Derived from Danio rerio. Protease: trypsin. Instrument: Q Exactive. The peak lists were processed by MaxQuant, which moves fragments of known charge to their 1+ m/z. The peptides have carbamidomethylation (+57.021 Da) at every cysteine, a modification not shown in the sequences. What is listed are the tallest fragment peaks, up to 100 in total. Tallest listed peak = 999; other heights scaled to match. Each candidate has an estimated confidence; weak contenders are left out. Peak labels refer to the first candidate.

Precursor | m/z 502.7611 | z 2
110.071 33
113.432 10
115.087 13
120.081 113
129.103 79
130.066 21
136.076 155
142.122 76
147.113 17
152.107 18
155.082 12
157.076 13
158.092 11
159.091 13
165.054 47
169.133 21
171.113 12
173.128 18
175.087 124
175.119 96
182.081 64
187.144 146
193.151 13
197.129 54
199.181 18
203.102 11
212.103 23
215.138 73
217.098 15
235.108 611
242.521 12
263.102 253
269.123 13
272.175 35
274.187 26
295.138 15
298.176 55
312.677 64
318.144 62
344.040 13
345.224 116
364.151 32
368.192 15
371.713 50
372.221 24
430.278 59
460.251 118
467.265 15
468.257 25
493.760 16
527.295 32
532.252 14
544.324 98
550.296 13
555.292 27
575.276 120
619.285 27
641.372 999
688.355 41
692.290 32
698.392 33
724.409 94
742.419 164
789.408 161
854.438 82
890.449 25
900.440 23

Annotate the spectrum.
175.119,y1 +R
274.187,y2 +V
430.278,y4 +GV
544.324,y5 +N
641.372,y6 +P
742.419,y7 +T
371.713,y7++
263.102,b2 +DF
364.151,b3 +T
158.092,y1-NH3
527.295,y5-NH3
312.677,y6-NH3++
724.409,y7-H2O
235.108,a2
493.760,precursor-H2O++
212.103,int(PN)
269.123,int(PNG)
368.192,int(PNGV)
120.081,immonium F

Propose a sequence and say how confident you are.
DFTPNGVVR - 0.99

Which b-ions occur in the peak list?
b2 and b3.

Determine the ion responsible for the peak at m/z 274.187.
You are looking at y2 at m/z 274.187, which corresponds to the last 2 residues (VR), charge 1+.

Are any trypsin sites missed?
Missed cleavages: none.